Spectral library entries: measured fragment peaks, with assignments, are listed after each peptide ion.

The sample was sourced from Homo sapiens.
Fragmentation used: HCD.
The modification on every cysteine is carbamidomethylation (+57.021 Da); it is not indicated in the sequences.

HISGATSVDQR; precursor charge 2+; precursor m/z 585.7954
> 84.045 9.4 "Imm-Q-NH3"
> 84.081 21.7
> 86.097 14.0 "Imm-L/I"
> 95.061 4.1
> 101.071 7.9 "Imm-Q"
> 102.055 3.1
> 110.071 79.4 "Imm-H"
> 112.087 3.1 "Imm-R-NH3"
> 129.102 30.6
> 130.086 11.2
> 138.066 11.7
> 147.112 17.9
> 158.092 3.3 "y1-NH3"
> 175.118 16.2 "y1"
> 178.133 9.9
> 209.104 6.1
> 223.155 100.0 "a2"
> 230.149 3.9
> 248.160 11.1
> 251.149 69.0 "b2"
> 260.196 2.8
> 286.151 4.3 "y2-NH3"
> 290.160 8.5
> 303.177 61.9 "y2"
> 309.154 3.6
> 315.165 5.9
> 327.166 9.6
> 338.179 3.2 "b3"
> 359.193 3.0 "int ATSV"
> 400.254 3.1
> 428.247 3.6
> 444.741 3.0
> 453.254 4.0
> 472.322 21.2
> 473.243 4.6
> 501.277 3.3
> 518.779 5.0
> 520.782 3.9
> 529.298 5.9
> 541.290 6.2
> 541.624 7.3
> 541.953 7.8
> 542.286 3.1
> 547.294 51.3
> 547.627 57.0
> 547.962 31.2
> 568.342 3.6
> 569.302 7.1
> 574.781 2.9
> 576.792 5.0 "precursor-H2O 2+"
> 583.298 25.7
> 618.832 3.0
> 630.802 2.8
> 632.830 9.2
> 682.862 3.1
> 683.359 3.9
> 696.858 12.1
> 705.345 3.9 "y6"
> 733.377 2.8
> 833.406 8.6 "y8"
> 868.417 6.4 "b9"
> 902.428 2.9 "y9-H2O"
> 920.441 71.7 "y9"
> 1033.524 11.4 "y10"
Confidence: 0.99

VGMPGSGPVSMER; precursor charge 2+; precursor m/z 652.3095
> 101.071 1.4
> 104.053 46.3 "Imm-M"
> 106.048 1.0
> 120.081 3.0
> 127.086 1.7 "int PG-CO"
> 129.102 6.5 "a2"
> 133.060 1.0
> 147.113 1.6
> 155.081 14.4 "int PG"
> 157.097 5.9 "b2"
> 169.133 1.4
> 175.119 7.1 "y1"
> 200.102 1.0
> 201.122 1.4
> 204.096 1.2
> 214.118 1.1
> 242.112 7.5 "int PGS"
> 247.111 1.1
> 258.144 1.7
> 267.147 1.4
> 269.159 1.1
> 270.143 1.5
> 275.172 2.7
> 279.149 3.6
> 281.123 2.9
> 288.136 3.2 "b3"
> 295.143 3.3
> 299.133 6.5 "int PGSG"
> 301.194 1.2
> 304.157 1.5 "y2"
> 307.143 3.7
> 323.170 1.3
> 346.207 2.5
> 358.207 3.6
> 359.680 3.8 "y6 2+"
> 366.179 1.3
> 378.179 3.0
> 422.700 3.6 "y8-H2O 2+"
> 435.199 2.7 "y3"
> 467.258 1.2
> 484.733 3.4
> 495.254 1.1 "int PGSGPV"
> 499.739 17.2 "y10-H2O 2+"
> 505.206 1.3 "y4-NH3"
> 508.745 100.0 "y10 2+"
> 522.233 9.5 "y4"
> 523.230 1.1
> 574.264 6.5 "y11 2+"
> 718.352 14.2 "y6"
> 775.375 14.5 "y7"
> 862.407 13.7 "y8"
> 865.391 1.1
> 919.427 23.2 "y9"
> 998.484 1.0
> 1016.479 39.5 "y10"
> 1204.523 1.1
Confidence: 0.99

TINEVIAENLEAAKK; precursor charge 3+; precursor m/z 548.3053
> 101.072 11.1
> 102.056 4.9 "Imm-E"
> 104.053 5.4
> 110.072 3.9
> 120.081 10.9
> 129.103 18.7 "y1-H2O"
> 130.087 4.8 "y1-NH3"
> 136.076 11.1
> 142.123 5.8
> 143.118 5.2
> 147.113 8.1 "y1"
> 169.134 6.8
> 175.090 4.9
> 175.119 5.3
> 185.165 6.0 "int VI-CO"
> 187.072 2.6
> 187.145 100.0 "a2"
> 199.072 3.5
> 199.181 11.3
> 200.140 4.3 "int AK"
> 201.124 3.8 "int EV-CO"
> 213.160 3.0 "int VI"
> 215.139 14.1 "b2"
> 216.098 11.6 "int NE-CO"
> 217.137 3.4
> 221.930 3.5
> 226.083 7.8 "int NE-H2O"
> 227.176 5.7
> 228.135 3.8 "int IN"
> 229.119 3.7 "int EV"
> 244.093 36.2 "int NE"
> 275.209 4.3 "y2"
> 312.178 2.9
> 315.131 3.1 "int AEN"
> 315.166 2.8
> 318.112 2.4
> 325.151 2.5 "int NEV-H2O"
> 326.134 3.2
> 343.162 30.3 "int NEV"
> 343.234 2.6
> 346.246 3.3 "y3"
> 417.283 8.2 "y4"
> 456.245 4.1 "int INEV"
> 458.224 3.5 "b4"
> 487.269 4.6 "y9 2+"
> 520.305 3.9
> 543.813 4.4 "y10 2+"
> 546.326 7.5 "y5"
> 588.326 2.5
> 593.349 3.1 "y11 2+"
> 659.409 4.1 "y6"
> 714.889 4.2 "y13 2+"
> 731.403 2.5
> 773.452 8.1 "y7"
> 809.282 2.9
> 881.948 3.1
> 902.495 9.8 "y8"
> 917.466 3.1
> 956.507 2.5 "y9-NH3"
> 957.524 7.0
> 973.533 30.0 "y9"
> 1086.617 20.4 "y10"
> 1104.595 3.5
> 1185.687 7.1 "y11"
Confidence: 0.99